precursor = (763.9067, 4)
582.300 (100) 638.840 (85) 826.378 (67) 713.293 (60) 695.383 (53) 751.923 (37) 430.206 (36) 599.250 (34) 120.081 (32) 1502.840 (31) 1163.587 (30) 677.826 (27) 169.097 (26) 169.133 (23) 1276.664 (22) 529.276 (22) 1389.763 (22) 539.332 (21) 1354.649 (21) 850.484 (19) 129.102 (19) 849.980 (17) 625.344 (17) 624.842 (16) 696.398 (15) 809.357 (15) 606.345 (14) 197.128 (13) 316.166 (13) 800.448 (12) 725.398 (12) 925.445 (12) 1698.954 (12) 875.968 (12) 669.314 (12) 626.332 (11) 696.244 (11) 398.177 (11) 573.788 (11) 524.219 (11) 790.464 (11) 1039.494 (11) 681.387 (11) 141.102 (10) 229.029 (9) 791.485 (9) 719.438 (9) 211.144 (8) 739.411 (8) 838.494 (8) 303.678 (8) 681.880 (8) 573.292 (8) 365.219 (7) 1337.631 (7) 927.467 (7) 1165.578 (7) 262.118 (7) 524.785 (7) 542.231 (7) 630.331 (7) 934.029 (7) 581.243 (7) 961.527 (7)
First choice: KFRQQPNAGKKQDHTIVDTVLM[Oxidation]APRSA 0.40; IKC[Carbamidomethyl]MFEKLERARATTKKIEDLTELE 0.15; anything else 0.45
The evidence is split between these peptides.
Precursor neutral mass: 3051.598 Da
Fragment annotation for the first candidate:
immonium F: 120.081
y3-17: 316.166
y13^2+: 695.383
y9: 961.527
b22^2+: 1276.664
y13: 1389.763

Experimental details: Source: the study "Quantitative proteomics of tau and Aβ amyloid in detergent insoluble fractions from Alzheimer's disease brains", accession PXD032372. The sample was taken from Homo sapiens. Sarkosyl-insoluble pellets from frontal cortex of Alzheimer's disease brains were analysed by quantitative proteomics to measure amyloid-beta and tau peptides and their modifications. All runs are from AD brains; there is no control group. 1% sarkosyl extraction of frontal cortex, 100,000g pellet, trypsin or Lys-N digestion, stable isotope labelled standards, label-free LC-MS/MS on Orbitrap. The digesting enzyme was Lys-N. Run on Orbitrap Eclipse, fragmented with HCD.